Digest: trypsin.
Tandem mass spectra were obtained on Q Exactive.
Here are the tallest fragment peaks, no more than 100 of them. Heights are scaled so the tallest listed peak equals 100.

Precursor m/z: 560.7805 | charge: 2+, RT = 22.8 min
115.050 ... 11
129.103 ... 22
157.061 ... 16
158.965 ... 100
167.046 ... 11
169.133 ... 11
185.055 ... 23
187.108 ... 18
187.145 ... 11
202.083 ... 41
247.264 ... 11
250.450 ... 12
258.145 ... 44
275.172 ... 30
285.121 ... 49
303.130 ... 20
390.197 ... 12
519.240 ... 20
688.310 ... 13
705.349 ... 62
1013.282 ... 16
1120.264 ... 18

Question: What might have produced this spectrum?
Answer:
#1 SNTISVEDQK (confidence 99%)

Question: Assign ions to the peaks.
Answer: 705.35 -> y6 | 285.12 -> b3-H2O | 258.15 -> y2-NH3 | 202.08 -> b2 | 275.17 -> y2 | 185.06 -> b2-NH3 | 129.10 -> y1-H2O | 303.13 -> b3 | 519.24 -> y4 | 187.11 -> SV internal | 688.31 -> y6-NH3 | 390.20 -> y3

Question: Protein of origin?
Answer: Ribose-5-phosphate isomerase A (rpiA, A0AA87TEU0, Treponema medium), residues 2 to 11.

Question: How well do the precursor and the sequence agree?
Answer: With a calculated m/z of 560.7777, the error comes to +5.1 ppm.